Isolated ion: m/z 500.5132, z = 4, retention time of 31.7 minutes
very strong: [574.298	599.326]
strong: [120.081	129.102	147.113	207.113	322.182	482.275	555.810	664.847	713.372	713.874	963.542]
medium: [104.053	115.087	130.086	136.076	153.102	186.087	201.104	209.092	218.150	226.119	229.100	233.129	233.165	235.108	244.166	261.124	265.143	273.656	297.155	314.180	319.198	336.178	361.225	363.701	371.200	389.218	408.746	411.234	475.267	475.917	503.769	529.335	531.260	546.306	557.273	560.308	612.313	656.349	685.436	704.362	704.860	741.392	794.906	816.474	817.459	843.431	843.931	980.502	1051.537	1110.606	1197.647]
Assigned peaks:
599.326 → y10++
574.298 → b5
129.102 → y1-H2O
120.081 → immonium F
482.275 → y8++
713.874 → y12++ M+1
713.372 → y12++
664.847 → y11++
207.113 → int SF-CO
963.542 → y8
555.810 → y9++
147.113 → y1
233.129 → int PY-CO
218.150 → y2
136.076 → immonium Y
816.474 → y7
130.086 → y1-NH3
336.178 → b6++
557.273 → b5-NH3
475.917 → y12+++
1197.647 → y10
261.124 → int PY
201.104 → int PM-CO
319.198 → y3
529.335 → y5
843.931 → y14++ M+1
235.108 → int SF
389.218 → int KPY
411.234 → b4
104.053 → immonium M
843.431 → y14++
704.860 → y12-NH3++
186.087 → b2
685.436 → y6
1110.606 → y9
229.100 → int PM
408.746 → y7++
546.306 → a5
704.362 → y12-H2O++
297.155 → b3-NH3
794.906 → y13++
314.180 → b3
Best candidate: ANKPYPMSFFMRPITAK (99%)
Mods: none
Calculated monoisotopic mass: 1998.0219 Da
Bond coverage: 14 of 16
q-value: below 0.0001

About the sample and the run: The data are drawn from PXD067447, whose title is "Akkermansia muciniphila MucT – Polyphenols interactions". The sample comes from Akkermansia muciniphila ATCC BAA-835. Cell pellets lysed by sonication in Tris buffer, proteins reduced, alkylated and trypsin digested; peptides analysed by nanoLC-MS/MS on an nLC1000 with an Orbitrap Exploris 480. Conditions of this sample: strain: MucT (ATCC BAA-835); material: cells; medium: basal medium; treatment: vehicle control; time: 21 h. The sample was digested using trypsin. Recorded with HCD fragmentation (instrument: Orbitrap Exploris 480).